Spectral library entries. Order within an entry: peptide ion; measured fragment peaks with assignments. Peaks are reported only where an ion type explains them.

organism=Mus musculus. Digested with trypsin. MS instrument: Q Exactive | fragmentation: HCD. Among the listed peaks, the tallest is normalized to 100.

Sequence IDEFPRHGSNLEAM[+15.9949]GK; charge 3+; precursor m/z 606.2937
(129.103) 42 "y1-H2O"
(130.087) 18 "y1-NH3"
(147.113) 31 "y1"
(201.124) 46 "a2"
(204.135) 15 "y2"
(229.119) 50 "b2"
(245.078) 9 "internal DE"
(358.164) 25 "b3"
(358.210) 10 "y4-CH4SO"
(422.210) 14 "y4"
(551.254) 8 "y5"
(577.278) 15 "b10^2"
(584.280) 20 "b5-H2O"
(584.966) 9 "p-CH4SO^3"
(600.627) 10 "p-NH3^3"
(624.826) 33 "y12-CH4SO^2"
(656.825) 76 "y12^2"
(698.363) 25 "y13-CH4SO^2"
(724.862) 75 "b13-H2O^2"
(730.357) 36 "y13^2"
(762.884) 25 "y14-CH4SO^2"
(785.883) 9 "y14-H2O^2"
(794.885) 52 "y14^2"
(820.396) 62 "y15-CH4SO^2"
(843.895) 11 "y15-NH3^2"
(852.396) 100 "y15^2"
(895.445) 12 "b7"
Confidence: confident, 99%

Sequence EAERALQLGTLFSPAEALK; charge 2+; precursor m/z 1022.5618
(147.113) 36 "y1"
(260.198) 23 "y2"
(298.141) 19 "internal PAE"
(331.234) 30 "y3"
(369.179) 18 "internal PAEA"
(460.278) 10 "y4"
(486.237) 7 "b4"
(583.321) 6 "b11-NH3^2"
(628.371) 54 "y6"
(715.403) 34 "y7"
(798.414) 21 "b7"
(857.450) 6 "b16^2"
(857.993) 9 "y16^2"
(862.476) 17 "y8"
(894.457) 8 "b8-NH3"
(911.507) 18 "b8"
(975.562) 6 "y9"
(1013.554) 100 "p-H2O^2"
(1069.576) 6 "b10"
(1133.631) 8 "y11"
(1182.643) 30 "b11"
(1246.703) 6 "y12"
(1329.713) 39 "b12"
(1398.733) 8 "b13-H2O"
(1416.758) 60 "b13"
(1713.891) 10 "b16"
(1784.918) 26 "b17"
(1898.019) 20 "b18"
Confidence: confident, 98%

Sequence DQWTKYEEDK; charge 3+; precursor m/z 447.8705
(102.056) 7 "imm E"
(129.103) 100 "y1-H2O"
(130.087) 34 "y1-NH3"
(136.076) 35 "imm Y"
(147.113) 42 "y1"
(159.092) 65 "imm W"
(226.083) 15 "b2-H2O"
(227.066) 29 "b2-NH3"
(230.150) 15 "internal TK"
(244.093) 53 "b2"
(260.141) 6 "internal WT-CO"
(262.140) 40 "y2"
(270.124) 6 "internal WT-H2O"
(288.135) 7 "internal WT"
(293.115) 8 "internal YE"
(373.174) 19 "y3-H2O"
(391.184) 14 "y3"
(397.683) 9 "y6-NH3^2"
(406.196) 25 "y6^2"
(456.720) 51 "y7^2"
(502.217) 15 "y4-H2O"
(520.225) 21 "y4"
(540.750) 5 "y8-H2O^2"
(541.246) 19 "y8-NH3^2"
(549.761) 57 "y8^2"
(605.272) 23 "y9-NH3^2"
(665.276) 9 "y5-H2O"
(683.290) 71 "y5"
(811.384) 27 "y6"
(912.432) 26 "y7"
Confidence: confident, 99%

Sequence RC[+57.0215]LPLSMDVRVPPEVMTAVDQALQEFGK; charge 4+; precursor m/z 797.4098
(244.093) 5 "internal DQ"
(258.109) 4 "internal QE"
(315.130) 4 "internal DQA"
(351.204) 15 "y3"
(462.235) 3 "y4-H2O"
(480.247) 13 "y4"
(583.979) 3 "b15^3"
(590.294) 3 "y5-H2O"
(591.281) 6 "y5-NH3"
(608.305) 13 "y5"
(614.822) 7 "b10^2"
(661.341) 9 "b17^3"
(664.354) 29 "b11^2"
(712.879) 4 "b12^2"
(721.389) 23 "y6"
(792.425) 22 "y7"
(822.750) 10 "b22^3"
(825.928) 100 "b14^2"
(866.451) 5 "b15-H2O^2"
(875.463) 92 "b15^2"
(903.462) 11 "y8-NH3"
(920.484) 13 "y8"
(940.982) 32 "b16^2"
(973.459) 18 "b8"
(982.500) 14 "b17-H2O^2"
(991.512) 13 "b17^2"
(1018.020) 3 "b18-H2O^2"
(1027.026) 25 "b18^2"
(1035.513) 42 "y9"
(1076.558) 11 "b19^2"
(1134.067) 10 "b20^2"
(1134.580) 34 "y10"
(1233.617) 5 "b22^2"
(1234.128) 8 "b22^2 iso1"
(1290.153) 4 "b23^2"
(1306.674) 9 "y12"
Confidence: confident, 99%